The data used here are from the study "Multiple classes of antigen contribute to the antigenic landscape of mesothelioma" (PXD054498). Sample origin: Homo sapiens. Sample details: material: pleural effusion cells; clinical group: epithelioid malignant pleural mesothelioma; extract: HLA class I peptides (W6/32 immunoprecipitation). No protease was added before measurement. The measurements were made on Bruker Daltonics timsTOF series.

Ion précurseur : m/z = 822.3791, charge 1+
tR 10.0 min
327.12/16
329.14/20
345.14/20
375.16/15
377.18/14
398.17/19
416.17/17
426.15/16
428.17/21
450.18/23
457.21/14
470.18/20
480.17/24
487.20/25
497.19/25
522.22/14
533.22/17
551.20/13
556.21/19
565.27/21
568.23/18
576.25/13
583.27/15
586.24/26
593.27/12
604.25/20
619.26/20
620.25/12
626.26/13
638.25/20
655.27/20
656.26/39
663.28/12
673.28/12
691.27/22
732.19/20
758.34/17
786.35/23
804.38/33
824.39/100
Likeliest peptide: GEASTSASI, 75%; GEAASTSSL, 15%; SDAASTASL, 10%
Peak labels (first sequence): b4-H2O = 327.12; b4 = 345.14; b5-H2O = 428.17; b6 = 533.22; y6 = 565.27; a7 = 576.25; b7-H2O = 586.24; b7 = 604.25; b8-H2O = 673.28; b8 = 691.27; p-H2O = 804.38